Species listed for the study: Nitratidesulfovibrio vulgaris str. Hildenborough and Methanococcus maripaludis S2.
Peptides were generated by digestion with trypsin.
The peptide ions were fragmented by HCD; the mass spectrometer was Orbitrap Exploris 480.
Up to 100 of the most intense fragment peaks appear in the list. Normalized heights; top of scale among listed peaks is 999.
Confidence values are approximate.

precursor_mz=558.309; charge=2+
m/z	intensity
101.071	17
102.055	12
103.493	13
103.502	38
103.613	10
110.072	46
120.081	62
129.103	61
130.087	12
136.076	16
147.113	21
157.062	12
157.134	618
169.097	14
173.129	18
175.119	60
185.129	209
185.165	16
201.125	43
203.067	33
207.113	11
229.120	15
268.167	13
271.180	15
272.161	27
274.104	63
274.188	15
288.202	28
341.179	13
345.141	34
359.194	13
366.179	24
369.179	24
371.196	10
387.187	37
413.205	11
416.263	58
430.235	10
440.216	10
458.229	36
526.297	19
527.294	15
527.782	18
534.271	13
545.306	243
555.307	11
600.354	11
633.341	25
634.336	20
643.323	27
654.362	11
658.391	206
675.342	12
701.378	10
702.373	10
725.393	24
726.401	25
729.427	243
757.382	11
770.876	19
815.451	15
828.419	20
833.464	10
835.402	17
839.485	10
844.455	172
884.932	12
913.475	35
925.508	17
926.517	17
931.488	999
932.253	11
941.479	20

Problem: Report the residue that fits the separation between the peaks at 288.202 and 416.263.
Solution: A residue mass of 128.059, that of glutamine (Q), matches the observed gap of 128.061.

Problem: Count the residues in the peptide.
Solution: 10 residues long.

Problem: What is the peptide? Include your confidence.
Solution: AISDAIEQIR (99%)

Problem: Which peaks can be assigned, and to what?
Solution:
101.071 immonium Q
102.055 immonium E
157.134 a(2)
173.129 internal IS-CO
175.119 y(1)
185.129 b(2)
201.125 internal IS
203.067 internal SD
271.180 y(2)-NH3
272.161 b(3)
274.104 internal SDA
288.202 y(2)
359.194 a(4)
369.179 b(4)-H2O
371.196 internal IEQ
387.187 b(4)
416.263 y(3)
440.216 b(5)-H2O
458.229 b(5)
527.294 y(4)-H2O
545.306 y(4)
658.391 y(5)
729.427 y(6)
828.419 b(8)
844.455 y(7)
913.475 y(8)-H2O
931.488 y(8)
Apparently also in the isolation window: VEHPAVLSLAQHLEK/3 at m/z 557.65, with y(1) 147.113, b(2) 229.120, b(3) 366.179, y(4) 526.297, b(5) 534.271, b(6) 633.341, y(5) 654.362, y(6) 725.393, y(8) 925.508